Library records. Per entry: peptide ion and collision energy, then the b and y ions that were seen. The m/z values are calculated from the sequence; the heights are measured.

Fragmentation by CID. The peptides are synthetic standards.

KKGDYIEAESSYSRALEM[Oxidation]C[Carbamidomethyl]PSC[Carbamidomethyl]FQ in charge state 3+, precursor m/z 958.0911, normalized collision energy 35
m/z 294.145 I 6 "y2"
m/z 429.246 I 3 "b4"
m/z 454.175 I 5 "y3"
m/z 541.208 I 2 "y4"
m/z 561.277 I 1 "b10++"
m/z 592.309 I 2 "b5"
m/z 638.260 I 41 "y5"
m/z 686.325 I 3 "b12++"
m/z 705.393 I 3 "b6"
m/z 729.841 I 2 "b13++"
m/z 751.315 I 2 "y12++"
m/z 798.291 I 31 "y6"
m/z 807.892 I 15 "b14++"
m/z 832.847 I 2 "y13++"
m/z 834.436 I 6 "b7"
m/z 843.410 I 20 "b15++"
m/z 876.363 I 3 "y14++"
m/z 899.952 I 100 "b16++"
m/z 905.473 I 4 "b8"
m/z 919.879 I 2 "y15++"
m/z 945.326 I 12 "y7"
m/z 964.473 I 28 "b17++"
m/z 1019.919 I 2 "y17++"
m/z 1034.515 I 5 "b9"
m/z 1037.991 I 85 "b18++"
m/z 1074.369 I 20 "y8"
m/z 1118.006 I 85 "b19++"
m/z 1121.547 I 3 "b10"
m/z 1166.533 I 11 "b20++"
m/z 1187.453 I 6 "y9"
m/z 1208.579 I 2 "b11"
m/z 1210.049 I 31 "b21++"
m/z 1222.514 I 4 "y20++"
m/z 1258.490 I 9 "y10"
m/z 1290.064 I 54 "b22++"
m/z 1308.538 I 2 "y22++"
m/z 1363.598 I 78 "b23++"
m/z 1371.643 I 2 "b12"
m/z 1372.585 I 4 "y23++"
m/z 1414.591 I 2 "y11"
m/z 1501.623 I 2 "y12"
m/z 1614.776 I 1 "b14"

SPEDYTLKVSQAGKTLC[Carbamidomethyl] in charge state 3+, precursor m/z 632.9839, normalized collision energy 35
m/z 179.048 I 4 "y1"
m/z 185.092 I 3 "b2"
m/z 292.133 I 6 "y2"
m/z 314.135 I 8 "b3"
m/z 325.171 I 2 "y6++"
m/z 389.200 I 4 "y7++"
m/z 393.180 I 4 "y3"
m/z 429.162 I 18 "b4"
m/z 432.716 I 6 "y8++"
m/z 467.729 I 2 "b8++"
m/z 482.250 I 4 "y9++"
m/z 517.264 I 10 "b9++"
m/z 521.275 I 5 "y4"
m/z 546.298 I 25 "y10++"
m/z 560.780 I 9 "b10++"
m/z 578.297 I 53 "y5"
m/z 592.225 I 20 "b5"
m/z 602.840 I 34 "y11++"
m/z 624.809 I 9 "b11++"
m/z 649.334 I 49 "y6"
m/z 653.363 I 29 "y12++"
m/z 660.328 I 11 "b12++"
m/z 688.838 I 2 "b13++"
m/z 693.273 I 8 "b6"
m/z 734.895 I 77 "y13++"
m/z 752.886 I 6 "b14++"
m/z 777.392 I 11 "y7"
m/z 792.409 I 100 "y14++"
m/z 803.410 I 6 "b15++"
m/z 806.357 I 13 "b7"
m/z 856.930 I 52 "y15++"
m/z 859.952 I 57 "b16++"
m/z 864.424 I 29 "y8"
m/z 905.456 I 6 "y16++"
m/z 934.452 I 8 "b8"
m/z 963.493 I 11 "y9"
m/z 1033.520 I 12 "b9"
m/z 1091.588 I 2 "y10"
m/z 1120.552 I 5 "b10"
m/z 1248.611 I 1 "b11"

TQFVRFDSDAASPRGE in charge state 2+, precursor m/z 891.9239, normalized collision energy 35
m/z 377.182 I 2 "b3"
m/z 458.236 I 7 "y4"
m/z 545.268 I 2 "y5"
m/z 616.305 I 5 "y6"
m/z 632.352 I 6 "b5"
m/z 654.302 I 2 "y12++"
m/z 687.342 I 100 "y7"
m/z 703.837 I 7 "y13++"
m/z 777.371 I 9 "y14++"
m/z 779.420 I 4 "b6"
m/z 789.887 I 15 "b14++"
m/z 802.369 I 3 "y8"
m/z 818.397 I 4 "b15++"
m/z 894.447 I 2 "b7"
m/z 1004.428 I 3 "y10"
m/z 1096.506 I 64 "b9"
m/z 1151.496 I 4 "y11"
m/z 1167.543 I 4 "b10"
m/z 1238.580 I 4 "b11"
m/z 1307.597 I 3 "y12"
m/z 1325.612 I 6 "b12"

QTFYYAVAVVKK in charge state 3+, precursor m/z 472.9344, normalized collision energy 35
m/z 147.113 I 5 "y1"
m/z 187.642 I 4 "y3++"
m/z 230.114 I 3 "b2"
m/z 237.176 I 3 "y4++"
m/z 272.694 I 11 "y5++"
m/z 275.208 I 6 "y2"
m/z 322.229 I 22 "y6++"
m/z 357.747 I 23 "y7++"
m/z 374.276 I 16 "y3"
m/z 377.182 I 3 "b3"
m/z 439.279 I 35 "y8++"
m/z 473.345 I 10 "y4"
m/z 520.811 I 79 "y9++"
m/z 540.245 I 2 "b4"
m/z 544.382 I 64 "y5"
m/z 594.345 I 100 "y10++"
m/z 635.845 I 11 "b11++"
m/z 643.450 I 22 "y6"
m/z 644.869 I 22 "y11++"
m/z 703.309 I 3 "b5"
m/z 714.487 I 7 "y7"
m/z 774.346 I 4 "b6"

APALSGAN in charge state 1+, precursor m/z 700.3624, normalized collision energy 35
m/z 240.134 I 8 "b3"
m/z 348.151 I 10 "y4"
m/z 353.218 I 35 "b4"
m/z 440.250 I 33 "b5"
m/z 461.235 I 25 "y5"
m/z 497.272 I 33 "b6"
m/z 532.273 I 18 "y6"
m/z 568.309 I 100 "b7"
m/z 629.325 I 14 "y7"